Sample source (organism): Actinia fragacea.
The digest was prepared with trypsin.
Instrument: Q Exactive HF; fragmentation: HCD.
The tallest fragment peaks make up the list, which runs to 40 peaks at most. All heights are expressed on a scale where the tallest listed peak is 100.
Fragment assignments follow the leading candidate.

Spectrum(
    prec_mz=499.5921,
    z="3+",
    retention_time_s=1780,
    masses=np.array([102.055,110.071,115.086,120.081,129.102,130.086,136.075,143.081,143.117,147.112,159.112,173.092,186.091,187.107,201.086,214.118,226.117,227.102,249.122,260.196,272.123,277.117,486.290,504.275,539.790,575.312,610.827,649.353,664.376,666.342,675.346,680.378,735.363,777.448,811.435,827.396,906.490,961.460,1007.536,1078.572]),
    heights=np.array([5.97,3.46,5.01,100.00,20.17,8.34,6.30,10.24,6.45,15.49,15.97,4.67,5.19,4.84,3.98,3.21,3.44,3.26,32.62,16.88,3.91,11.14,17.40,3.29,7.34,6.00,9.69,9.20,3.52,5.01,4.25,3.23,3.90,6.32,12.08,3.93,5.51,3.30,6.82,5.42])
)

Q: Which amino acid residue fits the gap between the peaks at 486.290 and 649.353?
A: Observed 163.063, residue mass 163.063, matched to tyrosine (Y).

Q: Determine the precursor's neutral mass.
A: 1495.754 Da, where the mass equals 3 times (m/z − 1.00728).

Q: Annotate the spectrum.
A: 147.112 is y1 | 260.196 is y2 | 486.290 is y4 | 649.353 is y5 | 777.448 is y6 | 906.490 is y7 | 1007.536 is y8 | 504.275 is y8++ | 1078.572 is y9 | 539.790 is y9++ | 575.312 is y10++ | 610.827 is y11++ | 675.346 is y12++ | 277.117 is b2 | 129.102 is y1-H2O | 130.086 is y1-NH3 | 666.342 is y12-H2O++ | 249.122 is a2 | 115.086 is internal AA-CO | 143.081 is internal AA | 173.092 is internal AT | 201.086 is internal EA | 214.118 is internal AAA | 227.102 is internal PE | 272.123 is internal EAA | 102.055 is imm. E | 120.081 is imm. F | 136.075 is imm. Y

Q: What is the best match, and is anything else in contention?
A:
1. FEAAATEKYPELK (99%)

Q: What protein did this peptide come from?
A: Uncharacterized protein LOC116290139 (LOC116290139, A0A6P8H980, Actinia tenebrosa), residues 394 to 406.